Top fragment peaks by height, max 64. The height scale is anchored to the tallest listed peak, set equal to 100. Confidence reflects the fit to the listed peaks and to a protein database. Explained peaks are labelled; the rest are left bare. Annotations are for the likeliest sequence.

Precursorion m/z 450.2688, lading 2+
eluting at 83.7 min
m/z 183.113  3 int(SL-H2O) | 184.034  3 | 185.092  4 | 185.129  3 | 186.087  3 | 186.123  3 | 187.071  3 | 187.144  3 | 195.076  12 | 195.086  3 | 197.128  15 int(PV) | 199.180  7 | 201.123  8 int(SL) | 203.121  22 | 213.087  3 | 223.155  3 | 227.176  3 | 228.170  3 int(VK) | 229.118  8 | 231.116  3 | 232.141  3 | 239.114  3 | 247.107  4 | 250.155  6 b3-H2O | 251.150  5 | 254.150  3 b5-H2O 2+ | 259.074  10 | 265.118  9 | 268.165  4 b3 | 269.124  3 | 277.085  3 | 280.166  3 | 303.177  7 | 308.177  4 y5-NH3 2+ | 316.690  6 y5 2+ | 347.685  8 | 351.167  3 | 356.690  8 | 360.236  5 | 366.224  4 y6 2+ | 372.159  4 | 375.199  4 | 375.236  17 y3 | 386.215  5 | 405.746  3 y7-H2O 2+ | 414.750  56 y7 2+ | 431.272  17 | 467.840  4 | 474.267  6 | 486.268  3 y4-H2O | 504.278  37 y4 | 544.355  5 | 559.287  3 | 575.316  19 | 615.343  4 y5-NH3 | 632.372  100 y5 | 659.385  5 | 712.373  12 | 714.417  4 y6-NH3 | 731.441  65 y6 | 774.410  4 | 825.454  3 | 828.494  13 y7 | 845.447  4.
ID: APVKESLR
Probability: 99%
Competing matches: none close
Mods: none
Chemical formula: C39H70N12O12
Monoisotopic mass: 898.5236 Da
Intensity explained: 58%
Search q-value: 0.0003

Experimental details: The analysed material came from Chlorobaculum tepidum TLS. Sample details: material: whole cell lysate; time: 40 hours post incubation. Proteolysis was carried out with trypsin. Spectra were acquired by HCD fragmentation.